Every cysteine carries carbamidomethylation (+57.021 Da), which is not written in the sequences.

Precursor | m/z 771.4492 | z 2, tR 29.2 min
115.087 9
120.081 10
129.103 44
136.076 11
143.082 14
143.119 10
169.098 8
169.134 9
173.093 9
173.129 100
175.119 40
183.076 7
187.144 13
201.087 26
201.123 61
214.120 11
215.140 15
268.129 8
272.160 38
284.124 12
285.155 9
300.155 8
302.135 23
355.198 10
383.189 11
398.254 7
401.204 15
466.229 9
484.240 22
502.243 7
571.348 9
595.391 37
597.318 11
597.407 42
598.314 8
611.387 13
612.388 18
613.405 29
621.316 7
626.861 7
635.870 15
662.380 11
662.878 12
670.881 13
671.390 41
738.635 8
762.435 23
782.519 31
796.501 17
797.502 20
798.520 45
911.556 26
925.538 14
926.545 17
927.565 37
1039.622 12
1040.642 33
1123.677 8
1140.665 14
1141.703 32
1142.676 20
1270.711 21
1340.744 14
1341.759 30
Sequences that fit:
1) TVAETLEGKP(ox)VIIR: likely
Measured neutral mass: 1540.884 Da
Peak identities:
115.087 9 n/a
120.081 10 n/a
129.103 44 n/a
136.076 11 n/a
143.082 14 n/a
143.119 10 n/a
169.098 8 n/a
169.134 9 n/a
173.093 9 internal-AE-CO
173.129 100 a(2)
175.119 40 y(1)
183.076 7 internal-AE-H2O
187.144 13 internal-TL-CO
201.087 26 internal-AE
201.123 61 b(2)
214.120 11 n/a
215.140 15 internal-TL
268.129 8 n/a
272.160 38 b(3)
284.124 12 internal-AET-H2O
285.155 9 n/a
300.155 8 internal-VAE
302.135 23 internal-AET
355.198 10 n/a
383.189 11 b(4)-H2O
398.254 7 n/a
401.204 15 b(4)
466.229 9 n/a
484.240 22 b(5)-H2O
502.243 7 b(5)
571.348 9 y(10)²⁺
595.391 37 n/a
597.318 11 b(6)-H2O
597.407 42 n/a
598.314 8 n/a
611.387 13 n/a
612.388 18 n/a
613.405 29 y(5)
621.316 7 n/a
626.861 7 y(11)-H2O²⁺
635.870 15 y(11)²⁺
662.380 11 y(12)-H2O²⁺
662.878 12 y(12)-NH3²⁺
670.881 13 n/a
671.390 41 y(12)²⁺
738.635 8 n/a
762.435 23 p-H2O²⁺
782.519 31 n/a
796.501 17 n/a
797.502 20 n/a
798.520 45 y(7)
911.556 26 n/a
925.538 14 n/a
926.545 17 n/a
927.565 37 y(8)
1039.622 12 n/a
1040.642 33 y(9)
1123.677 8 y(10)-H2O
1140.665 14 n/a
1141.703 32 y(10)
1142.676 20 n/a
1270.711 21 n/a
1340.744 14 n/a
1341.759 30 y(12)

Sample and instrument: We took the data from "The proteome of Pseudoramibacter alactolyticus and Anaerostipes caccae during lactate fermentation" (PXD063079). Organisms in this study: Anaerostipes caccae and Pseudoramibacter alactolyticus. Sample conditions: material: cells; time: mid-exponential phase. Proteolysis was carried out with trypsin. Which instrument and fragmentation? Q Exactive and HCD.